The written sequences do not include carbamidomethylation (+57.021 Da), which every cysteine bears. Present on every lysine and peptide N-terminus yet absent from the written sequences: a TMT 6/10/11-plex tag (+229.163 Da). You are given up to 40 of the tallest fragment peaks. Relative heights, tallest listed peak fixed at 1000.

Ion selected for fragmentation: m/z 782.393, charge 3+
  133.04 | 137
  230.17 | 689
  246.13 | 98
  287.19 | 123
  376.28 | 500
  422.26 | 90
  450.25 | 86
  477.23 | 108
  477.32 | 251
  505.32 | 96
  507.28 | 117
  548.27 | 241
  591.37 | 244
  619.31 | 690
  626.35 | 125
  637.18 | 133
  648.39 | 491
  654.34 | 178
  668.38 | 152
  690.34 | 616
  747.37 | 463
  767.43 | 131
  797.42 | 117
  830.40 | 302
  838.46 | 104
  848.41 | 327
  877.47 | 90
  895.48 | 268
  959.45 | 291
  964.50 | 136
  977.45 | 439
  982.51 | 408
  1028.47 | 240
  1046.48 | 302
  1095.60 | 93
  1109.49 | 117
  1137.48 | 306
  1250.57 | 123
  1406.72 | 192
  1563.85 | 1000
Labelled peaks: 376.28 y1 +K, 477.32 y2 +T, 591.37 y3 +N, 648.39 y4 +G, 838.46 y5 +W[+3.9949], 895.48 y6 +G, 982.51 y7 +S, 1095.60 y8 +I, 477.23 b2 +SC, 548.27 b3 +A, 619.31 b4 +A, 690.34 b5 +A, 747.37 b6 +G, 848.41 b7 +T, 977.45 b8 +E, 1137.48 b9 +C, 1250.57 b10 +L, 877.47 y6-H2O, 964.50 y7-H2O, 830.40 b7-H2O, 959.45 b8-H2O, 1109.49 a9, 133.04 immonium C(cam), 230.17 tag ion
Leading candidate: SCAAAGTECLISGW[+3.9949]GNTK
Confidence in the match: 0.90
PTMs: oxidation to kynurenine on W14
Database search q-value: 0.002
Source protein: Trypsin (P00761)
Position in protein: 116-133
Observed mass: 2344.157 Da
Residues whose order the peaks leave open: S1-C2

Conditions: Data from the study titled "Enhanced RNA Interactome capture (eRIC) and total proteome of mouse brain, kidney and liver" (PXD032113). Material from Mus musculus was analysed. Conditions of this sample: strain: C57BL/6J; genotype: wild type. Proteins were cut into peptides with trypsin. Analysis was carried out on Orbitrap Fusion Lumos.